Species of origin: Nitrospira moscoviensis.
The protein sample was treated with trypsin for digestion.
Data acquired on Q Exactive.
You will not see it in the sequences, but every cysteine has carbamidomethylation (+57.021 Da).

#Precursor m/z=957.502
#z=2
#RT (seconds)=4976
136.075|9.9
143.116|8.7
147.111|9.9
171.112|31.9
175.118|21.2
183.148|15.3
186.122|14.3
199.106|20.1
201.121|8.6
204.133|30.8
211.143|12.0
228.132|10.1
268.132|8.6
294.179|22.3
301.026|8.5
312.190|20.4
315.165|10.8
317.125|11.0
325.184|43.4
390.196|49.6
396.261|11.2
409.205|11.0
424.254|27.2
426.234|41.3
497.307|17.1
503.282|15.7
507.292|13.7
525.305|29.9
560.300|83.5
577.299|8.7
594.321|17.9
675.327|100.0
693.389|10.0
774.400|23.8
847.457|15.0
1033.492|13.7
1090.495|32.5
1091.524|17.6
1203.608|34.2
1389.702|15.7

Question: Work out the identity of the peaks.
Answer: 147.111 is y1, 171.112 is a2, 183.148 is int(PL-CO), 186.122 is y2-H2O, 199.106 is b2, 204.133 is y2, 211.143 is int(PL), 228.132 is int(LN), 294.179 is b3-H2O, 312.190 is b3, 315.165 is y3-H2O, 317.125 is int(GCV), 325.184 is int(PLN), 390.196 is y4, 409.205 is b4-NH3, 424.254 is int(PLNV), 426.234 is b4, 497.307 is a5, 503.282 is y5, 507.292 is b5-H2O, 525.305 is b5, 560.300 is y6, 594.321 is b6-H2O, 675.327 is y7, 693.389 is b7-H2O, 774.400 is y8, 1033.492 is y10, 1203.608 is y12, 1389.702 is y14

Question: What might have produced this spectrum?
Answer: TPLNVSVLGCVVN(deam)GIGEGK
ID confidence: 99%
Other possibilities: -